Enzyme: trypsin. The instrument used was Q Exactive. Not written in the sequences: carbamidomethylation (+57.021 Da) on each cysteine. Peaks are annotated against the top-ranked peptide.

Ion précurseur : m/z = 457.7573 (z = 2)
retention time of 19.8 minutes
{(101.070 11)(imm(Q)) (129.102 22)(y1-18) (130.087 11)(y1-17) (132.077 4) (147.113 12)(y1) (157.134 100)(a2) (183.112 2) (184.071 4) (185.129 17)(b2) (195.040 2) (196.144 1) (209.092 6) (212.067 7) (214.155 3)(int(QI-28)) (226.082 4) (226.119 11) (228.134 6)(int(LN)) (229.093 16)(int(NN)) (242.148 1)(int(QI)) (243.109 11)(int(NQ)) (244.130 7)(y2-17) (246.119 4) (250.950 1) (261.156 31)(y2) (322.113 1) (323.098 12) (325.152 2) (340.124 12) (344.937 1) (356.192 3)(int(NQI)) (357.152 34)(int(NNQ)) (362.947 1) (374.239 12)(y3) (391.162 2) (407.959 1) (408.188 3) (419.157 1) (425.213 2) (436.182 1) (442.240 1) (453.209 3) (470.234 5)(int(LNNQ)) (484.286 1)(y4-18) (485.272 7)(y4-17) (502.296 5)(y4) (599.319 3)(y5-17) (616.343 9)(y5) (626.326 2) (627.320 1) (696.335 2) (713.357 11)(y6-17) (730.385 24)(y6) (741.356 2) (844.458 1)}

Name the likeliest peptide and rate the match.
ALNNQINK
Certainty: 0.99

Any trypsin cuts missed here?
None present.

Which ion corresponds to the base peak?
Peak at m/z 157.134, assigned a2: the first 2 residues (AL), charge 1+, minus CO.